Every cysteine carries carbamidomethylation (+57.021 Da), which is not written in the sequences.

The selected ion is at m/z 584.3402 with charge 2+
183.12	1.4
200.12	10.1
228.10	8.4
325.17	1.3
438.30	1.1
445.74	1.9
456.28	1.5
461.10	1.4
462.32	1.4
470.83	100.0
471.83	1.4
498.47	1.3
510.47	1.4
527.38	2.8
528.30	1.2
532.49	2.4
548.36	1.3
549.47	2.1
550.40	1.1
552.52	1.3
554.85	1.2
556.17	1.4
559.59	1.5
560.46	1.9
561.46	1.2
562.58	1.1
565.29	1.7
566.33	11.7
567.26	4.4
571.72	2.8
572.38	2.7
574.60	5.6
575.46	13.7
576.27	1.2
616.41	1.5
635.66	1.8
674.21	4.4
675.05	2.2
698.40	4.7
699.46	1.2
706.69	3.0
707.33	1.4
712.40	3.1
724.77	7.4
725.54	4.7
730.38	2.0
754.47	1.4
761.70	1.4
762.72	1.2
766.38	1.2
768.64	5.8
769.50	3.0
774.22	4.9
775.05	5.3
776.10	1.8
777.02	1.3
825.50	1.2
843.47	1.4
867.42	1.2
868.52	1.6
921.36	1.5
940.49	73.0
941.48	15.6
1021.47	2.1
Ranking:
* NLPINDLLQK (confidence 99%)
Formula: C52H90N14O16 | Precursor mass error: -0.1 ppm | Matched intensity: 64% | Species: Magallana gigas
Labelled peaks: 200.12 (a2) | 228.10 (b2) | 470.83 (y8²⁺) | 527.38 (y9²⁺) | 575.46 (p-H2O²⁺) | 712.40 (y6-H2O) | 730.38 (y6) | 940.49 (y8) | 941.48 (y8 M+1) | 1021.47 (b9)

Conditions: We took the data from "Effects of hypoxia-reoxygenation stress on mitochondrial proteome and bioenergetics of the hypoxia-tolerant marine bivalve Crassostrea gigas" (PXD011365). Derived from Magallana gigas. Sample conditions: material: gill mitochondria; extract: phosphoprotein-enriched mitochondrial proteins. Digestion was done with trypsin. Expect fragment mass errors of up to 0.5 m/z.